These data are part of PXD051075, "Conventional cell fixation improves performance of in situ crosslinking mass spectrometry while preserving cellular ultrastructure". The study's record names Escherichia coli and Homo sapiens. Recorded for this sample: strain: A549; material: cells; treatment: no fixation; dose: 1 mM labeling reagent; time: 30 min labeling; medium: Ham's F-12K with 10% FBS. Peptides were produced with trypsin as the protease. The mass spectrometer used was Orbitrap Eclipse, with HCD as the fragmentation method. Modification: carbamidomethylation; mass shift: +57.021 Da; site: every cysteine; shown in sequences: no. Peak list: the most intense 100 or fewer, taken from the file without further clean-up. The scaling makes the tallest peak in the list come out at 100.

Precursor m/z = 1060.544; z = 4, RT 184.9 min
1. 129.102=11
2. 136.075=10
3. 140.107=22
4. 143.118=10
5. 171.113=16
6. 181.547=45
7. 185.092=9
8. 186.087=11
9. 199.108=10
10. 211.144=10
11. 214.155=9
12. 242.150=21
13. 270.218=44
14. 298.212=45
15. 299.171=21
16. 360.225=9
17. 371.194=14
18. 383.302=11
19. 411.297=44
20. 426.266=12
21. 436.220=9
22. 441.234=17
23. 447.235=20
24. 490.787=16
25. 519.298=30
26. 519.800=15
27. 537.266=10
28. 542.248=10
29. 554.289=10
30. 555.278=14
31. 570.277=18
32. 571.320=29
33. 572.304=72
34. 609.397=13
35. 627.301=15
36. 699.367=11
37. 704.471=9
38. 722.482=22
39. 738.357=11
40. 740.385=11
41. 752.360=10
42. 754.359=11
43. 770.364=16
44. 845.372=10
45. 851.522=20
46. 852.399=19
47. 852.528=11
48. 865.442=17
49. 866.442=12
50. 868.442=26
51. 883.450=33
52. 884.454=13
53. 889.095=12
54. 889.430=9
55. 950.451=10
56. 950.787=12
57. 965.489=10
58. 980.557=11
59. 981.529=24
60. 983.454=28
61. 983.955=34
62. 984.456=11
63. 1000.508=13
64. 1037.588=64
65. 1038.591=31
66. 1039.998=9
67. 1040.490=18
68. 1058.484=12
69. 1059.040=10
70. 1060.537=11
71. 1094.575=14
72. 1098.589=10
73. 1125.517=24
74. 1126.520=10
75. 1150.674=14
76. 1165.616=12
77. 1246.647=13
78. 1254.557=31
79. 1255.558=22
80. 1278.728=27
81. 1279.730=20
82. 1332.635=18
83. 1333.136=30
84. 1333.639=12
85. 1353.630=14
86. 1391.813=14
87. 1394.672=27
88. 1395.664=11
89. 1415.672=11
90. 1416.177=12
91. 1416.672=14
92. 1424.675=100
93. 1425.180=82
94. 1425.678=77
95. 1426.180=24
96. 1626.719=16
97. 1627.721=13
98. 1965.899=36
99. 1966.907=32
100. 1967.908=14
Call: K(prop)IIPTLEEGLQLPSPTATSQLPLESDAVECLNYQHYK (confidence 50%); alternatively (prop)-KIIPTLEEGLQLPSPTATSQLPLESDAVECLNYQHYK (confidence 35%); alternatively other (confidence 15%)
Positional isomers that this scan does not fully resolve.
Protein: Heterogeneous nuclear ribonucleoprotein K (HNRNPK, P61978)
Protein positions: 103-139
Observed mass: 4238.147 Da
Ions assigned for the leading candidate: y3 at 447.24 | y5 at 738.36 | y6 at 852.40 | y7 at 965.49 | y8 at 1125.52 | y9 at 1254.56 | y10 at 1353.63 | y11 at 1424.68 | y13 at 1626.72 | y16 at 1965.90 | y16^2 at 983.45 | y17^2 at 1040.00 | y23^2 at 1332.64 | b2 at 298.21 | b3 at 411.30 | b5 at 609.40 | b6 at 722.48 | b7 at 851.52 | b7^2 at 426.27 | b8^2 at 490.79 | b9 at 1037.59 | b9^2 at 519.30 | b10 at 1150.67 | b11 at 1278.73 | b12 at 1391.81 | y1-H2O at 129.10 | y25-H2O^2 at 1415.67 | b6-H2O at 704.47 | a2 at 270.22 | a3 at 383.30 | parent^4 at 1060.54 | internal GL-CO at 143.12 | internal GL at 171.11 | internal PS at 185.09 | internal PT at 199.11 | internal IP at 211.14 | internal LQ-CO at 214.16 | internal LQ at 242.15 | internal GLQ at 299.17 | internal PTAT at 371.19 | internal PTLE at 441.23 | internal PLESD at 542.25 | internal PSPTAT at 555.28 | internal PTLEE at 570.28 | internal PTLEEG at 627.30 | immonium Y at 136.08 | b9^2 isotope at 519.80 | b7 isotope at 852.53 | y16^2 isotope at 983.96 | y16^2 2nd isotope at 984.46 | b9 isotope at 1038.59 | y8 isotope at 1126.52 | y9 isotope at 1255.56 | b11 isotope at 1279.73 | y23^2 isotope at 1333.14 | y23^2 2nd isotope at 1333.64 | y25-H2O^2 isotope at 1416.18 | y25-H2O^2 2nd isotope at 1416.67 | y11 isotope at 1425.68 | y13 isotope at 1627.72 | y16 isotope at 1966.91 | y16 2nd isotope at 1967.91